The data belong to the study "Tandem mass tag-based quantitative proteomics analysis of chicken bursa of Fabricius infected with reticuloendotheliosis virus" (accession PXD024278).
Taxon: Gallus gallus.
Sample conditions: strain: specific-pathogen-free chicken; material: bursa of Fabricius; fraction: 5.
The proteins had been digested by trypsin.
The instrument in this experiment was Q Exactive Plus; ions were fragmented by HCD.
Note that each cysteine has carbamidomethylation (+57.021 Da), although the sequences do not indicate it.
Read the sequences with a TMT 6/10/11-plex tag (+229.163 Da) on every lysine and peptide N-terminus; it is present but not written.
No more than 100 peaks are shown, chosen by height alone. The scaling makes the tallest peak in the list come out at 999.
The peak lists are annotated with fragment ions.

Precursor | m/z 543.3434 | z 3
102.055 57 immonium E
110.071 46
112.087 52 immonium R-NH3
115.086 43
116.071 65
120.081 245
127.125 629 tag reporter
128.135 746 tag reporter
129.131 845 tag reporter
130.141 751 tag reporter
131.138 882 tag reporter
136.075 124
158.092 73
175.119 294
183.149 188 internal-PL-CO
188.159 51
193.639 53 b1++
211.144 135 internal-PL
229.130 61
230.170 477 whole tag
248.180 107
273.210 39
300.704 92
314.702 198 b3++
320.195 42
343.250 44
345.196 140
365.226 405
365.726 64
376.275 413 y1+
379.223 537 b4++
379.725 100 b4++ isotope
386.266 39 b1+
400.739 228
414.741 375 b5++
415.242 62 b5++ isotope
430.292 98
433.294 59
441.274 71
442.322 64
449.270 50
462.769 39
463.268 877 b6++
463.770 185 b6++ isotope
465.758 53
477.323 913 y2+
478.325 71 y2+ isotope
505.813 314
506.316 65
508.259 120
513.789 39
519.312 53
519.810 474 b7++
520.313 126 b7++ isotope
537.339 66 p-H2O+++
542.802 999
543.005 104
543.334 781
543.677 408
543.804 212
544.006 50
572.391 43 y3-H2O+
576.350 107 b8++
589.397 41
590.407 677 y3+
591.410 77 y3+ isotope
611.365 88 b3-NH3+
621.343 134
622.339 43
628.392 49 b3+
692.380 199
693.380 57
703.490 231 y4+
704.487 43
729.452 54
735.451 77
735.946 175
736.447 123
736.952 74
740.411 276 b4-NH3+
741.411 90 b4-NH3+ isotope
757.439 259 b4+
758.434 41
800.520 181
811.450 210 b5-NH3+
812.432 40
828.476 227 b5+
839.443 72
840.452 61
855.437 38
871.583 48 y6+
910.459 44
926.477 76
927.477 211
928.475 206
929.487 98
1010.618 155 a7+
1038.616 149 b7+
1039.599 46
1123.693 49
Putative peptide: RLEEAPLLTK 99%
Chemical formula: C68[13C]8H132N16[15N]2O20; Calculated monoisotopic mass: 1627.0074 Da; Precursor error: +0.6 ppm; Explained intensity: 60%; Bonds covered: 8 of 9; Neutral mass: 1627.008 Da; Order taken from the database: L2-E3